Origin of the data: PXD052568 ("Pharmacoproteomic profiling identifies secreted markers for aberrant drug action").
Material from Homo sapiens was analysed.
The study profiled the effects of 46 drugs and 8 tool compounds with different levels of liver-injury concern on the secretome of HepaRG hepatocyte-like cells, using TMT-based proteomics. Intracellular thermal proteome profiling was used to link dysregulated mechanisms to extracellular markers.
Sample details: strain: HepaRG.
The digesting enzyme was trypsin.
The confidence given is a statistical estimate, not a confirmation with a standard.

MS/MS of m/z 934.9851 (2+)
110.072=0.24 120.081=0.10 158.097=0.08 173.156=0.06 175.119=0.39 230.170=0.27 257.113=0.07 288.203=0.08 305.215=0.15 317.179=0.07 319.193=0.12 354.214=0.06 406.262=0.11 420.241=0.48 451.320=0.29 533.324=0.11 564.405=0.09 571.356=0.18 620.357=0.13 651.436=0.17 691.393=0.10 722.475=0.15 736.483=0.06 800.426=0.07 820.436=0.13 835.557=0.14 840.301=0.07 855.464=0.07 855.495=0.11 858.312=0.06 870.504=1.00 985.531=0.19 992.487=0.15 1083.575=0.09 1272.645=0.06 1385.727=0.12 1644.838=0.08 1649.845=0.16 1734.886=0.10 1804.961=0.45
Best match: [TMTpro]-DLSAEN[Deamidated]GLESLM[Oxidation]LR (90%)
PTMs: a TMTpro tag on the N-terminus, deamidation on N6 and oxidation on M12
Molecular formula: C72[13C]7H134N18[15N]2O29S
Matched intensity: 49%
Backbone bonds with an ion: 8 of 13
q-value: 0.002
Source protein: Carboxypeptidase D (CPD, O75976)
Protein positions: 908-921
Species: Homo sapiens
Order not fixed by the main ion series: N6-G7, L8-M12
Interpreted peaks:
- 175.119: y1
- 288.203: y2
- 305.215: whole tag
- 420.241: b1
- 533.324: b2
- 571.356: y5-CH4SO
- 620.357: b3
- 691.393: b4
- 820.436: b5
- 870.504: y8-CH4SO
- 985.531: y9-CH4SO
- 992.487: b7
- 1272.645: y12-CH4SO
- 1385.727: y13-CH4SO